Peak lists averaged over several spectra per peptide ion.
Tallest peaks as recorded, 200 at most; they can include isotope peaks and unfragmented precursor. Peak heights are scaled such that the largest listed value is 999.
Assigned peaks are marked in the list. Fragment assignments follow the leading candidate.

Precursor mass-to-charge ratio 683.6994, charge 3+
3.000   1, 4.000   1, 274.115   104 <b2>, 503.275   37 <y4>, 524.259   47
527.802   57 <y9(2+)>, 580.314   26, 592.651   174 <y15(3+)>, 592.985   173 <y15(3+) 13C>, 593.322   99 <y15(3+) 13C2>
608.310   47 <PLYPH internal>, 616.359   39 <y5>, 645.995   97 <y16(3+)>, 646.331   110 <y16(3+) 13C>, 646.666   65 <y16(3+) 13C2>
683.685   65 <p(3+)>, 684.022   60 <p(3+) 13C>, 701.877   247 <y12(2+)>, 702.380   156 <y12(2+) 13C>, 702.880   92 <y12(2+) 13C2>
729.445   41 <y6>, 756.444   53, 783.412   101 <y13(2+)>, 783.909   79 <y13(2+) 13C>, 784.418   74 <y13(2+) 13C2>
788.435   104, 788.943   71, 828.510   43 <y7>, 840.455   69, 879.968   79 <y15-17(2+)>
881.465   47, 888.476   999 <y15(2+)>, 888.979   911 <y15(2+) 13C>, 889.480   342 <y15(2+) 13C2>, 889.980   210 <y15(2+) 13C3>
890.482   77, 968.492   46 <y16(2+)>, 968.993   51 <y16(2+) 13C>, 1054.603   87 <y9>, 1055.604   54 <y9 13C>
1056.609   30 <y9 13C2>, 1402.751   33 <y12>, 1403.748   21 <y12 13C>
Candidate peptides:
  LC(cam)PLYPHNPEVLLNELK [confident]
Mods: carbamidomethylation on C2; Chemical formula: C94H149N23O26S; Monoisotopic mass: 2048.0765 Da; Matched intensity: 91%; Order taken from the database: P3-L4, P6-N8, P9-E10, N14-K17

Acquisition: In terms of species, the sample is from Zea mays. Fragmented by CID.